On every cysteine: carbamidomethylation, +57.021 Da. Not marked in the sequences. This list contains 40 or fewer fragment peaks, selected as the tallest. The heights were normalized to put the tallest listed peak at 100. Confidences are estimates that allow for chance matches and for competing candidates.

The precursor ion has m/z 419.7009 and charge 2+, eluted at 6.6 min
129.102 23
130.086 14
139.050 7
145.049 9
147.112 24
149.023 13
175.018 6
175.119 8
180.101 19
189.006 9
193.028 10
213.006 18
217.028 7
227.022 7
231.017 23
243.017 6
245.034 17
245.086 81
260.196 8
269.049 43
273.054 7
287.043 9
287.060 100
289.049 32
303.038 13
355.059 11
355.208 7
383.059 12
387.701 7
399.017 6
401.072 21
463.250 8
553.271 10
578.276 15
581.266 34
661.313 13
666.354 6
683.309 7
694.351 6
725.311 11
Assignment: LM(ox)DTNTK
Estimated confidence: 90%
Mods: oxidation on M2
Molecular formula: C33H59N9O14S
Monoisotopic mass: 837.3902 Da
Matched intensity: 17%
Cleavages seen: 4 of 6
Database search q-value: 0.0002
Protein's organism: Homo sapiens
Measured neutral mass: 837.387 Da
Identified fragments: 147.112 is y1 +K | 463.250 is y4 +TNT | 578.276 is y5 +D | 725.311 is y6 +M(ox) | 129.102 is y1-H2O | 130.086 is y1-NH3 | 661.313 is y6-CH4SO | 387.701 is p-CH4SO 2+

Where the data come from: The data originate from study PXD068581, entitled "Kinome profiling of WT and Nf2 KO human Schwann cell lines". The sample was sourced from Homo sapiens. Conditions of this sample: strain: hTERT ipn02.3 2lambda Schwann cell line; material: cultured Schwann cells; genotype: NF2 knockout; clone: NF2 knockout clone 3; medium: DMEM with 10% fetal bovine serum; extract: multiplexed kinase inhibitor bead (MIB) enrichment. The protease used was trypsin. MS instrument: Q Exactive HF | fragmentation: HCD.